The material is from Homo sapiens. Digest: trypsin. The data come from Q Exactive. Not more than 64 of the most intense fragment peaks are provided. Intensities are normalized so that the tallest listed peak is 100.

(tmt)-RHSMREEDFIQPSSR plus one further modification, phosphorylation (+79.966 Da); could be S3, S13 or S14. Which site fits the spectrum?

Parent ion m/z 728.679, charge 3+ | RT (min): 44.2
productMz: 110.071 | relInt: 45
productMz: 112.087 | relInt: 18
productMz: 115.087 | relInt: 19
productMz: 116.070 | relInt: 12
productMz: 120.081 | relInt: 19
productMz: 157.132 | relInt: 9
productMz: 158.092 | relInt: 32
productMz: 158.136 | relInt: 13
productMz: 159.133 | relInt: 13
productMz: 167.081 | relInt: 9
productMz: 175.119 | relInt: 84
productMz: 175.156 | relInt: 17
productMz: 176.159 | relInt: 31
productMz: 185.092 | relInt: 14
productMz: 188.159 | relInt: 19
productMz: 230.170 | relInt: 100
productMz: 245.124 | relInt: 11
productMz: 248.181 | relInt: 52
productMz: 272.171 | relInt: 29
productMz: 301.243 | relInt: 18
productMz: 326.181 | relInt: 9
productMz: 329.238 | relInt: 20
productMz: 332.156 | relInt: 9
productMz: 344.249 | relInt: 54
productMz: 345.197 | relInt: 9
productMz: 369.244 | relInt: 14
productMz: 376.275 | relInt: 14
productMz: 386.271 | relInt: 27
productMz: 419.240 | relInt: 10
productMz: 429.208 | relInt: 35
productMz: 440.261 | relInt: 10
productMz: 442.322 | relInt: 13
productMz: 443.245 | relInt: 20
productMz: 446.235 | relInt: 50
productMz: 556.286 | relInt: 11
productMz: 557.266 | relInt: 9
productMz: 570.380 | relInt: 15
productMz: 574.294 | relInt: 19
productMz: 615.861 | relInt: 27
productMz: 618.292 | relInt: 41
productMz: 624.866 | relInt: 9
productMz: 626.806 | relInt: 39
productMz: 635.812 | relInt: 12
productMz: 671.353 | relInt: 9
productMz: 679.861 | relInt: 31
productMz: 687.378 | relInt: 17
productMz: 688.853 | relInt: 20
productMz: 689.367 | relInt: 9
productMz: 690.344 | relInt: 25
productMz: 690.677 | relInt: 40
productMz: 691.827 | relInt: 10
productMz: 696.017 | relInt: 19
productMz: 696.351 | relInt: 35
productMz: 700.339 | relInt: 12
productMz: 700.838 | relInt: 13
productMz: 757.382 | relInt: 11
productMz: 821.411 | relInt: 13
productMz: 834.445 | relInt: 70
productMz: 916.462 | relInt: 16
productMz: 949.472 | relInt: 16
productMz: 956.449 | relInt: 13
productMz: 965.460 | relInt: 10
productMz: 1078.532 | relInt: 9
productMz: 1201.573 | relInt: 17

Checked against y4 at 446.235, y5 at 574.294 and y7 at 834.445: S3 fits, no fit for S13. The modification must be on S3, not on S14, to fit y4 at 446.235, y5 at 574.294 and y7 at 834.445. The modification is placed on S3, which gives (tmt)-RHS(ph)MREEDFIQPSSR.

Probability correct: 0.99
What each peak is:
175.119: y1
446.235: y4
574.294: y5
687.378: y6
834.445: y7
949.472: y8
386.271: b1
158.092: y1-17
245.124: y2-17
332.156: y3-17
429.208: y4-17
556.286: y5-18
557.266: y5-17
626.806: b8-98^2+
700.339: b9-98^2+
696.017: precursor-98^3+
110.071: imm. H
112.087: imm. R-17
120.081: imm. F
230.170: intact tag
696.351: precursor-98^3+ isotope
700.838: b9-98^2+ isotope